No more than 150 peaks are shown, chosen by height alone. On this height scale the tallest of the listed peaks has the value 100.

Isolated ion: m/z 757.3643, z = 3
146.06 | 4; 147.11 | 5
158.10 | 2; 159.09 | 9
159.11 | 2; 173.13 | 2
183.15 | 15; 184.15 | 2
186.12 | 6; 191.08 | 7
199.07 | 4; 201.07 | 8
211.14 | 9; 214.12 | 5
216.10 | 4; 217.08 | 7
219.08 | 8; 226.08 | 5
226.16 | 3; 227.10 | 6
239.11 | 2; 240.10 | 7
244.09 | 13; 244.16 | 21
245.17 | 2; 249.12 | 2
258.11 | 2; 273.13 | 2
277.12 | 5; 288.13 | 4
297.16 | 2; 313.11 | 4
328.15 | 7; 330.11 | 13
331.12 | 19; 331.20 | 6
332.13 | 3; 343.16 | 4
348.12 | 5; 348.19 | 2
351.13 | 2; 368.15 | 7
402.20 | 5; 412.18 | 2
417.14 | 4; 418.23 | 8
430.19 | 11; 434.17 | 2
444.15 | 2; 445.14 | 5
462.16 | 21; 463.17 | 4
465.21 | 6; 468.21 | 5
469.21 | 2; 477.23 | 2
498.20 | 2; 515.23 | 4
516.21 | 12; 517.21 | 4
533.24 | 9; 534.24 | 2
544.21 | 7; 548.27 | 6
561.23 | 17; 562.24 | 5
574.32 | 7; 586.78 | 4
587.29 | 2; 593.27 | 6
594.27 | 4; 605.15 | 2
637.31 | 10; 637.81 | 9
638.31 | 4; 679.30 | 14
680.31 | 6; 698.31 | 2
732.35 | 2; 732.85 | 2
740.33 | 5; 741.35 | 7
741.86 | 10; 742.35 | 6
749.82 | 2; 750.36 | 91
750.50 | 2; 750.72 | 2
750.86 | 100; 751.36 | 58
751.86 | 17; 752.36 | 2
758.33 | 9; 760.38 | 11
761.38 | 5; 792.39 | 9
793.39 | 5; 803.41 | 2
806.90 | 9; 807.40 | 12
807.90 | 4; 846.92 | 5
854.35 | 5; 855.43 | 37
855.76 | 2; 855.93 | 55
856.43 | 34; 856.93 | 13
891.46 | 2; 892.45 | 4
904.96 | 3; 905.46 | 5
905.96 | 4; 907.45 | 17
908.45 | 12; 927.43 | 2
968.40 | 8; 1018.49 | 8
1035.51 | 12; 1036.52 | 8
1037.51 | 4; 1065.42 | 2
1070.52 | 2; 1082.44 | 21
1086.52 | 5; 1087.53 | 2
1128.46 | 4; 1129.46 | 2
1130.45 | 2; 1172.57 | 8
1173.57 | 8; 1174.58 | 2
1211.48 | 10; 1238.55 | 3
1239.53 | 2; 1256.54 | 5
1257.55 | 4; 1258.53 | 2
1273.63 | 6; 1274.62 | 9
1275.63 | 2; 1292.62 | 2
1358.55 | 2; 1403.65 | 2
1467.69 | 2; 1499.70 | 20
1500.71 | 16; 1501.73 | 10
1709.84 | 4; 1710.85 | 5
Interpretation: MSENVPLPETHQFGEGVSSPK
Assignment confidence: 99%
Formula: C98H152N26O34S; Precursor error: +1.1 ppm; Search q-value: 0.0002; Protein: Neurosecretory protein VGF (Vgf, P20156); Order taken from the database: M1-S2, P8-E9, G14-E15, G16-V17
Marked peaks:
147.11 y1
183.15 int. PL-CO
184.15 int. PL-CO isotope
186.12 int. NV-CO
191.08 a2
199.07 int. SE-H2O
201.07 b2-H2O
211.14 int. PL
214.12 int. NV
216.10 int. EN-CO
217.08 int. SE
219.08 b2
226.08 int. EN-H2O
226.16 y2-H2O
227.10 int. PE
239.11 int. TH
244.09 int. EN
244.16 y2
245.17 y2 isotope
313.11 int. SEN-H2O
328.15 int. PET
330.11 b3-H2O
331.12 int. SEN
331.20 y3
332.13 int. SEN isotope
343.16 int. ENV
348.12 b3
368.15 int. ETH
418.23 y4
430.19 int. SENV
434.17 a4
444.15 b4-H2O
445.14 b4-NH3
462.16 b4
463.17 b4 isotope
465.21 int. PETH
533.24 a5
534.24 a5 isotope
544.21 b5-NH3
561.23 b5
562.24 b5 isotope
574.32 y6
586.78 y11++
587.29 y11++ isotope
593.27 int. PETHQ
594.27 int. PETHQ isotope
637.31 y12++
637.81 y12++ isotope
638.31 y12++ 2nd isotope
741.35 y14-H2O++
741.86 y14-H2O++ isotope
742.35 y14-H2O++ 2nd isotope
750.36 y14++
750.86 y14++ isotope
751.36 y14++ 2nd isotope
751.86 y14++ 3rd isotope
760.38 y8
761.38 y8 isotope
806.90 y15++
807.40 y15++ isotope
807.90 y15++ 2nd isotope
855.43 y16++
855.93 y16++ isotope
856.43 y16++ 2nd isotope
856.93 y16++ 3rd isotope
904.96 y17++
905.46 y17++ isotope
905.96 y17++ 2nd isotope
907.45 y9
908.45 y9 isotope
1035.51 y10
1036.52 y10 isotope
1172.57 y11
1173.57 y11 isotope
1174.58 y11 2nd isotope
1273.63 y12
1274.62 y12 isotope
1275.63 y12 2nd isotope
1499.70 y14
1500.71 y14 isotope
1709.84 y16
1710.85 y16 isotope

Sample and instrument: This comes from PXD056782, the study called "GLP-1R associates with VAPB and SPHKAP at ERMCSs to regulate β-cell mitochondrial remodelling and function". Origin (species): Rattus norvegicus. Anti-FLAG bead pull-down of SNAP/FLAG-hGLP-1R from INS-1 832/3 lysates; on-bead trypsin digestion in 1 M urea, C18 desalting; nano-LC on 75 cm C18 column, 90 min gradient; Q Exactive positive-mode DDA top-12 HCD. Experimental condition: material: beta cell line (insulinoma cells); extract: anti-FLAG co-immunoprecipitate, on-bead tryptic digest. The protease used was trypsin. Which instrument and fragmentation? Q Exactive and HCD.